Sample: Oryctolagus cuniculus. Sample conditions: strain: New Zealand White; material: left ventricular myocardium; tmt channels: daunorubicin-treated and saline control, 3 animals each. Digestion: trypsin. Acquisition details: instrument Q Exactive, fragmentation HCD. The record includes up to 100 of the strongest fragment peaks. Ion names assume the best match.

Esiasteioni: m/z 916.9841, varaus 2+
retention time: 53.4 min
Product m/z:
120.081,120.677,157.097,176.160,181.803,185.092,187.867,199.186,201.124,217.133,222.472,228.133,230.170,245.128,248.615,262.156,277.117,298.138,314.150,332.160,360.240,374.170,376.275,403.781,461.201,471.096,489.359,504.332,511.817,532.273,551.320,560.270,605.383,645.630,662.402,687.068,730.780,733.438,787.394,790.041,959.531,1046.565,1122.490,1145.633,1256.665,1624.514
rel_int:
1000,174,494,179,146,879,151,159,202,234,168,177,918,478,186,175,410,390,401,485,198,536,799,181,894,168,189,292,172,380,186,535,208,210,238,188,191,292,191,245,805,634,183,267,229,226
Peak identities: {"120.081": "immonium F", "157.097": "a2", "185.092": "b2", "217.133": "PF-CO internal", "228.133": "VQ internal", "230.170": "whole tag", "245.128": "PF internal", "277.117": "FE internal", "298.138": "PEA internal", "314.150": "b3-H2O", "332.160": "b3", "374.170": "PFE internal", "376.275": "y1", "461.201": "b4", "504.332": "y2", "532.273": "a5", "560.270": "b5", "605.383": "y3", "662.402": "y4", "733.438": "y5", "787.394": "b7", "959.531": "y7", "1046.565": "y8", "1145.633": "y9", "1256.665": "y10-NH3"}
Sequence: SPFEVQVSPEAGTQK(tmt)
Posterior probability: 99%
Modifications: a TMT 6/10/11-plex tag on K15
Formula: C78[13C]4H130N19[15N]O27
Theoretical neutral mass: 1831.9519 Da
Share of listed intensity explained: 76%
Bond coverage: 12 of 14
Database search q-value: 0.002
Taxon: Oryctolagus cuniculus
Neutral mass: 1831.954 Da
Residues whose order the peaks leave open: S1-P2, P9-E10